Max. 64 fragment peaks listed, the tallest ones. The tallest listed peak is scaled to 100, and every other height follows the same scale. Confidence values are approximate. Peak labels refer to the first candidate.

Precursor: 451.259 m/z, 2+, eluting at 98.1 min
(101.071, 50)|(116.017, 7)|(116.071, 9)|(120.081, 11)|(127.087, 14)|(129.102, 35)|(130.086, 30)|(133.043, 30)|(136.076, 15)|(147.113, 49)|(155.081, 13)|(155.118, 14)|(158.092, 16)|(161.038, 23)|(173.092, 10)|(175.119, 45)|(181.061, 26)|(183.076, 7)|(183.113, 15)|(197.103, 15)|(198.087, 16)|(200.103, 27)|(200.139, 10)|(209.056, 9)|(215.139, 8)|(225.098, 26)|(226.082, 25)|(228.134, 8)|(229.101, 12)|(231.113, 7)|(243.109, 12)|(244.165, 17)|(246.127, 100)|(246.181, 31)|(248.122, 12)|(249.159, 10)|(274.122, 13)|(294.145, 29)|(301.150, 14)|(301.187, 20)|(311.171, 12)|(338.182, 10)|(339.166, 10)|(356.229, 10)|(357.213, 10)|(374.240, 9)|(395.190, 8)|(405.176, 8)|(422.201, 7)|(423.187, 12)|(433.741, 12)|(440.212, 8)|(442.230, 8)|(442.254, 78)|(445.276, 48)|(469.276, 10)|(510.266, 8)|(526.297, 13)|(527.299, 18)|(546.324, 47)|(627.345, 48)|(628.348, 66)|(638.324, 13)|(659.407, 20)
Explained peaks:
y1: 147.113
y2: 246.181
y3: 374.240
y4: 445.276
y5: 546.324
y6: 659.407
b2: 243.109
y1-H2O: 129.102
y1-NH3: 130.086
y3-H2O: 356.229
y3-NH3: 357.213
b2-H2O: 225.098
b2-NH3: 226.082
b3-H2O: 338.182
b3-NH3: 339.166
b4-NH3: 440.212
b5-H2O: 510.266
b6-H2O: 638.324
a1: 101.071
precursor-H2O^2: 442.254
internal TAQ: 301.150
Candidate: QNLTAQVK [high]
Modified residues: none; Chemical formula: C38H68N12O13; Theoretical neutral mass: 900.5029 Da; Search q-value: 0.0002; Measured neutral mass: 900.503 Da

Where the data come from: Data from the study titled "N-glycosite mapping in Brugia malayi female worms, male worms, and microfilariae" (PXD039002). Source species: Brugia malayi. Recorded for this sample: material: whole worms; time: adult male; treatment: PNGase F deglycosylation in 18O water; extract: total tryptic peptides (no enrichment). The proteins had been digested by trypsin. The instrument in this experiment was Q Exactive.